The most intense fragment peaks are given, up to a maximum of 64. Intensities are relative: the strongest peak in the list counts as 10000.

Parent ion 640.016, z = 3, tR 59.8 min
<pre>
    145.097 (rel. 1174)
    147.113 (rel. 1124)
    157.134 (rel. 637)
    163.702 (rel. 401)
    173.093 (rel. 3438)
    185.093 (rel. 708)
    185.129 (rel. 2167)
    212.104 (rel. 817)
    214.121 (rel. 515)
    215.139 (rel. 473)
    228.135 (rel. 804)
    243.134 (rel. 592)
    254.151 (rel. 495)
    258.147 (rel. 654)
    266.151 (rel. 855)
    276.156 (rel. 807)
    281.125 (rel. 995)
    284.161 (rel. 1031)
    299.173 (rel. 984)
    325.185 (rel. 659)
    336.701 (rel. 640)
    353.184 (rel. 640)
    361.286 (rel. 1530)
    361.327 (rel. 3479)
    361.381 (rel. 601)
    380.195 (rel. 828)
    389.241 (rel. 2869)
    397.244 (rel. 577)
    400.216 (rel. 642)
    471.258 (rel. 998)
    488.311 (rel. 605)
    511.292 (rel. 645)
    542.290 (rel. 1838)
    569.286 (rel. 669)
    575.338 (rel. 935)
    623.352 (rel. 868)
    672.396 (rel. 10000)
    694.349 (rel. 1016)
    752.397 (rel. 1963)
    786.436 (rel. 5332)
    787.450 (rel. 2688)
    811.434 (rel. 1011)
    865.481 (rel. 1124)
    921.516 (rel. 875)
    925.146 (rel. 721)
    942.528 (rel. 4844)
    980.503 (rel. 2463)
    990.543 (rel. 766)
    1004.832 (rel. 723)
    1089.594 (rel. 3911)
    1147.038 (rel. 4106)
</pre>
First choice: TALNAASTVFGVNPSVLEK
Posterior probability: 99%
PTMs: none
Explained intensity: 64%
Bonds covered: 13 of 18
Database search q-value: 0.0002
Source protein: Myosin-2 heavy chain (mhcA, P08799)
Taxon: Dictyostelium discoideum
Residues whose order the peaks leave open: T1-A2, L3-N4, S7-V9, G11-V12
Peak assignments: 147.113 (y1), 276.156 (y2), 389.241 (y3), 488.311 (y4), 575.338 (y5), 672.396 (y6), 336.701 (y6 2+), 786.436 (y7), 942.528 (y9), 1089.594 (y10), 173.093 (b2), 400.216 (b4), 471.258 (b5), 542.290 (b6), 258.147 (y2-H2O), 811.434 (b9-H2O), 145.097 (a2), 157.134 (internal AL-CO), 185.093 (internal PS), 185.129 (internal AL), 212.104 (internal NP), 214.121 (internal VN), 215.139 (internal LE-CO), 228.135 (internal LN), 243.134 (internal LE), 266.151 (internal PSV-H2O), 284.161 (internal PSV), 299.173 (internal ALN), 397.244 (internal PSVL)

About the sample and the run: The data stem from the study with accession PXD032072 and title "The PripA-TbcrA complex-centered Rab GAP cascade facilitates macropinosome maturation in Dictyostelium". Organism(s): Dictyostelium discoideum. Protein cleavage by trypsin. The fragmentation method was HCD, and the measurements were made on Q Exactive.